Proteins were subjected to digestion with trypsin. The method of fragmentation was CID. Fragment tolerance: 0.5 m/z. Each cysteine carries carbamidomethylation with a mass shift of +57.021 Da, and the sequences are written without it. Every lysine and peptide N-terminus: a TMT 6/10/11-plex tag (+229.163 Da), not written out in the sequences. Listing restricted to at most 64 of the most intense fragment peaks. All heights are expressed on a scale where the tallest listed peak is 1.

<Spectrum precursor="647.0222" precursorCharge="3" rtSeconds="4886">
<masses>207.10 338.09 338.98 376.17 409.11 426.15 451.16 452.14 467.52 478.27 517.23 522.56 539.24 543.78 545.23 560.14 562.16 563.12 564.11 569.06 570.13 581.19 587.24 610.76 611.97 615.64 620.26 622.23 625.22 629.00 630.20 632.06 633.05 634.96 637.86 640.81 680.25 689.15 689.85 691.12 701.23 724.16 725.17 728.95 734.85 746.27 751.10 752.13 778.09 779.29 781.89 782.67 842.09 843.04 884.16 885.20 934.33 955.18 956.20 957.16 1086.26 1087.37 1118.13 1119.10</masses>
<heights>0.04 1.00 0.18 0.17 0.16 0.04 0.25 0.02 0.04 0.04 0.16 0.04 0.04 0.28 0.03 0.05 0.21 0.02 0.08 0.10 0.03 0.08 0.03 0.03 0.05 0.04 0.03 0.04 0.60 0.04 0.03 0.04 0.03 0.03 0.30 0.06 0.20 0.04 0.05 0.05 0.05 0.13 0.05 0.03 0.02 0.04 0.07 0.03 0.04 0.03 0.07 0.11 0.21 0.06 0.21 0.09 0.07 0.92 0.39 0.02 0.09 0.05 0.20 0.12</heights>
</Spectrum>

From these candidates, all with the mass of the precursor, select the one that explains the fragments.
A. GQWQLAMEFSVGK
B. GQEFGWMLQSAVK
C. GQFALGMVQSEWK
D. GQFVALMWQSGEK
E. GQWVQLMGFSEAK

Select C (GQFALGMVQSEWK). Match counts for b and y ions: 3 for A, 5 for B, 9 for C, 3 for D and 2 for E.

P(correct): 99%
Ions assigned: 376.17 y1+ | 517.23 b8++ | 562.16 y2+ or b3+ | 569.06 y7++ | 581.19 b9++ | 625.22 b10++ | 680.25 b11-H2O++ or y10-H2O++ | 691.12 y3+ | 746.27 b5+ | 782.67 b12++ | 934.33 b7+